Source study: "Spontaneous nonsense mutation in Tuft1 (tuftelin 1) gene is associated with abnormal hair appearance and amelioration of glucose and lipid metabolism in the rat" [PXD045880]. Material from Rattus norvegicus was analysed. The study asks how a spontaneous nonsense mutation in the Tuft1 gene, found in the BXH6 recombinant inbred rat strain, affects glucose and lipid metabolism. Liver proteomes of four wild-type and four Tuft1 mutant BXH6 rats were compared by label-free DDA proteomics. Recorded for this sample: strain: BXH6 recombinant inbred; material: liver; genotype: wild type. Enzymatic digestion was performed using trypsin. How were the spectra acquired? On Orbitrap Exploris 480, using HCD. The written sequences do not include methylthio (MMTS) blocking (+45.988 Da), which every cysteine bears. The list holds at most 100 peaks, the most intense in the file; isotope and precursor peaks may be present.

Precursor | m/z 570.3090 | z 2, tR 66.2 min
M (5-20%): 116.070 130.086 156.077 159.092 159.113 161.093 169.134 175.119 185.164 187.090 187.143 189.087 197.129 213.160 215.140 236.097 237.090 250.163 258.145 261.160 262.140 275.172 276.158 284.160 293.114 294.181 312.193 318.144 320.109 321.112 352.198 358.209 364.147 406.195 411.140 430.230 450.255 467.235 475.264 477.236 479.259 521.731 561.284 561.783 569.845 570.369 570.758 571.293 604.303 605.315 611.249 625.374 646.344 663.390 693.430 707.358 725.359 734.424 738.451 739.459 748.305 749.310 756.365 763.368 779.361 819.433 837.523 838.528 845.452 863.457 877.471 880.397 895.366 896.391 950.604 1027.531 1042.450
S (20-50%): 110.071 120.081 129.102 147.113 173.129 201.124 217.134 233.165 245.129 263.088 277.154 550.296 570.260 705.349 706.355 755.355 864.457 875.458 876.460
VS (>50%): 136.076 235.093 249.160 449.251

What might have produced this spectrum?
* LYEALTPPVH: 99%

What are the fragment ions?
449.251: y4
249.160: a2
136.076: Y immonium
277.154: b2
550.296: y5
110.071: H immonium
863.457: y8
734.424: y7
450.255: y4 13C
156.077: y1
294.181: int PPV
406.195: b3
312.193: int LTP
477.236: b4
250.163: a2 13C
352.198: y3
845.452: y8-H2O
663.390: y6

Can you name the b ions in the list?
b2, b3 and b4.

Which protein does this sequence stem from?
Cleavage and polyadenylation specificity factor subunit 3 (Cpsf3, A6HAV9), residues 676 to 685.

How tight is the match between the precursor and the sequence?
That is an error of +1.0 ppm, since the calculated m/z is 570.3084.

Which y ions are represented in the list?
y1, y3, y4, y5, y6, y7 and y8.